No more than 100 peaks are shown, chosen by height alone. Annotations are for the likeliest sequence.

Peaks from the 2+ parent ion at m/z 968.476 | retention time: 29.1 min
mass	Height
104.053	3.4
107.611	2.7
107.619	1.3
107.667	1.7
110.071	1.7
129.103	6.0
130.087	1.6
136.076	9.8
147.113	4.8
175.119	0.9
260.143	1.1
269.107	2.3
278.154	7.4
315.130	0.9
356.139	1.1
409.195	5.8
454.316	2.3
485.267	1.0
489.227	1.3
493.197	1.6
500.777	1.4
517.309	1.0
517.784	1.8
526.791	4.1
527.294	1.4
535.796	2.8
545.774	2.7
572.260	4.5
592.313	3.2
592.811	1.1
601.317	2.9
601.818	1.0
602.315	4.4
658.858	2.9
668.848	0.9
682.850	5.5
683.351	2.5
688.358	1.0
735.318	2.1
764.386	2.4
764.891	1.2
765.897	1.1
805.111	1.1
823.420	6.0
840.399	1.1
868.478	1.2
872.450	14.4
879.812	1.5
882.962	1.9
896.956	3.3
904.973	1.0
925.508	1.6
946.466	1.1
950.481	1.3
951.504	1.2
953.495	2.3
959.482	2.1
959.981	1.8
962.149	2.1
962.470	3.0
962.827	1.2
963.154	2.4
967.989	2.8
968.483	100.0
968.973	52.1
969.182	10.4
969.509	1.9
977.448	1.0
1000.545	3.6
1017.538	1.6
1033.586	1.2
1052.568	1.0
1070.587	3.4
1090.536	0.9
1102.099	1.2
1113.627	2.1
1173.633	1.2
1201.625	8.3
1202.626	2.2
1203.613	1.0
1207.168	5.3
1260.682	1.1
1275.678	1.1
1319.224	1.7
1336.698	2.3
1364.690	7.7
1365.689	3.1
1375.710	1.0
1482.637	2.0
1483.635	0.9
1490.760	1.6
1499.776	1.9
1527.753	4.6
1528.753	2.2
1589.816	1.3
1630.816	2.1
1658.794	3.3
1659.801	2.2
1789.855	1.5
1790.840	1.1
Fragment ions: 147.113 [y1] | 278.154 [y2] | 409.195 [y3] | 572.260 [y4] | 735.318 [y5] | 1482.637 [y12] | 454.316 [b4] | 485.267 [b9++] | 1070.587 [b10] | 535.796 [b10++] | 1201.625 [b11] | 601.317 [b11++] | 1364.690 [b12] | 682.850 [b12++] | 1527.753 [b13] | 764.386 [b13++] | 1658.794 [b14] | 129.103 [y1-H2O] | 130.087 [y1-NH3] | 260.143 [y2-H2O] | 1052.568 [b10-H2O] | 526.791 [b10-H2O++] | 592.313 [b11-H2O++] | 1173.633 [a11] | 1336.698 [a12] | 104.053 [imm. M] | 136.076 [imm. Y] | 527.294 [b10-H2O++ 13C] | 592.811 [b11-H2O++ 13C] | 601.818 [b11++ 13C] | 683.351 [b12++ 13C] | 764.891 [b13++ 13C] | 1202.626 [b11 13C] | 1365.689 [b12 13C] | 1483.635 [y12 13C] | 1528.753 [b13 13C] | 1659.801 [b14 13C]
Candidate sequences:
#1 LALRPTSETTMYYMMK (0.99)
Modified residues: none
Elemental formula: C85H138N20O25S3
Calculated monoisotopic mass: 1934.9304 Da
Explained intensity: 30%
Bond coverage: 8 of 15
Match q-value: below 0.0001
Protein: Proline--tRNA ligase (proS, Q6LZD3)
Location: 96-111
Organism: Methanococcus maripaludis
Neutral mass: 1934.937 Da

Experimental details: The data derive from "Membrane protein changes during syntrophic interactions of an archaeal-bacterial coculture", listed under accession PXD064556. Species listed for the study: Nitratidesulfovibrio vulgaris str. Hildenborough and Methanococcus maripaludis S2. Recorded for this sample: treatment: monoculture; material: whole cells; medium: CCMA medium, anaerobic, 37 °C; time: stationary phase. Protease: trypsin. Acquisition details: instrument Orbitrap Exploris 480, fragmentation HCD.